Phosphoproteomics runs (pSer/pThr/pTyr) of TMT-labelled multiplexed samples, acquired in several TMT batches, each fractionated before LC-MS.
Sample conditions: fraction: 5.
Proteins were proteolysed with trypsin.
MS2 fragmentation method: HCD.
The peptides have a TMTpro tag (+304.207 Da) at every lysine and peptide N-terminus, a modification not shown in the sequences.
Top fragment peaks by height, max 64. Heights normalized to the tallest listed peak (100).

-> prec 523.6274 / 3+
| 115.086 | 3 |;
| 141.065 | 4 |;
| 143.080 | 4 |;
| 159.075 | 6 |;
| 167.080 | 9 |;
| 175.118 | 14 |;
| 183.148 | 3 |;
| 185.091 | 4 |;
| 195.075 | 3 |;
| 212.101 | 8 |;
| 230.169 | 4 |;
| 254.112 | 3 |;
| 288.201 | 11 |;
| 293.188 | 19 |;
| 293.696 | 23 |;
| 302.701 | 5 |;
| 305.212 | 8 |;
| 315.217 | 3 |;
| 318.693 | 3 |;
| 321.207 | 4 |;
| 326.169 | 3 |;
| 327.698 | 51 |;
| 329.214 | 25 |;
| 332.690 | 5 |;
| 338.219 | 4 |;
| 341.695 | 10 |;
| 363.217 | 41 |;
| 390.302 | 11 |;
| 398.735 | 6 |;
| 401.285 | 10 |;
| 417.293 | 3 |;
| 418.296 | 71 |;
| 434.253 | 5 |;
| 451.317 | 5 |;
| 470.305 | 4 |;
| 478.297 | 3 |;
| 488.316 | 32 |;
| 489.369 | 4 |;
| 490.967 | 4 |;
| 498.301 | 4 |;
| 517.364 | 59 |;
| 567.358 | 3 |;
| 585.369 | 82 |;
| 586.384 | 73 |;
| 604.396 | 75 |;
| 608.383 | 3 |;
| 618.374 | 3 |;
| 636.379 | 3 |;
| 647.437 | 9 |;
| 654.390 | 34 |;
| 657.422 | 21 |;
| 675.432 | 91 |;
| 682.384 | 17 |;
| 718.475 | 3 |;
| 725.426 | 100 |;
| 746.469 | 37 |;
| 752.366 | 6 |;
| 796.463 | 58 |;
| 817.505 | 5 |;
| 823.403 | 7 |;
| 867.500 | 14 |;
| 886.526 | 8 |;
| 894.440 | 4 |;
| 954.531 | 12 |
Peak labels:
- y1 +R, 175.118
- y2 +I, 288.201
- y3 +L, 401.285
- y4 +S, 488.316
- y5 +P, 585.369
- y5++, 293.188
- y6 +S[Phospho], 752.366
- y7 +A, 823.403
- y8 +A, 894.440
- b1 +L, 418.296
- b2 +V, 517.364
- b3 +S, 604.396
- b4 +A, 675.432
- b5 +A, 746.469
- b6 +A, 817.505
- y4-H2O, 470.305
- y5-H2O, 567.358
- y6-H3PO4, 654.390
- y6-H3PO4++, 327.698
- y7-H3PO4, 725.426
- y7-H3PO4++, 363.217
- y8-H3PO4, 796.463
- y8-H3PO4++, 398.735
- y9-H3PO4, 867.500
- y9-H3PO4++, 434.253
- y10-H3PO4, 954.531
- b3-H2O, 586.384
- b4-H2O, 657.422
- b7-H3PO4, 886.526
- a1, 390.302
- a2, 489.369
- a4, 647.437
- a5, 718.475
- p-H3PO4+++, 490.967
- AA-CO internal, 115.086
- SA-H2O internal, 141.065
- AA internal, 143.080
- SA internal, 159.075
- PS-H2O internal, 167.080
- PS internal, 185.091
- tag ion, 305.212
Top hit: LVSAAAS[Phospho]PSLIR
Estimated probability: 99%
Mods: phosphorylation on S7 | Elemental formula: C60[13C]7H119N16[15N]2O22P | Theoretical neutral mass: 1567.8659 Da | Error: -3.6 ppm | Intensity explained: 87% | Bond coverage: 11 of 11 | Measured neutral mass: 1567.860 Da | Order taken from the database: none